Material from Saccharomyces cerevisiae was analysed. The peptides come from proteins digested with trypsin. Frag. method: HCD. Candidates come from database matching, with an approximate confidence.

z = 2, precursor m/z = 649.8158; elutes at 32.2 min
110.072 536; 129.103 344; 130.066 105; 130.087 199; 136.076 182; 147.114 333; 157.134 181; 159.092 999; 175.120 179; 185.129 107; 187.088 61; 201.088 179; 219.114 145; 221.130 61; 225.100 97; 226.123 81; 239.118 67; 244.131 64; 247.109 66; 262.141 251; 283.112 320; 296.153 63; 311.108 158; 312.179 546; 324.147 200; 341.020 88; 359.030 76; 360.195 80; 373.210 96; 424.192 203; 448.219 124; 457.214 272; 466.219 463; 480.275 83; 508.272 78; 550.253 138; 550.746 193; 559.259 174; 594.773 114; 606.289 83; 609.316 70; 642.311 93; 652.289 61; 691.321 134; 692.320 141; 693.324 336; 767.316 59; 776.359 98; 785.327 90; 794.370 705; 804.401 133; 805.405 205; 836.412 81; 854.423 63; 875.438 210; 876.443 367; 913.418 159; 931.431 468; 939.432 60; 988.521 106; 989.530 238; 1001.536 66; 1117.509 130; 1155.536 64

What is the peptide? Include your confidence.
M[Oxidation]YLALTYDHR
Confidence: 0.99

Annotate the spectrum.
175.12 is y1 | 312.18 is y2 | 691.32 is y5 | 804.40 is y6 | 875.44 is y7 | 988.52 is y8 | 311.11 is b2 | 424.19 is b3 | 247.11 is b2-CH4SO | 360.20 is b3-CH4SO | 854.42 is b7-H2O | 283.11 is a2 | 110.07 is imm H | 136.08 is imm Y

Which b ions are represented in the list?
b2 and b3.

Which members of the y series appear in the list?
y1, y2, y5, y6, y7 and y8.

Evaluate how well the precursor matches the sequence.
m/z calculated: 649.8135. Resulting error: +3.5 ppm.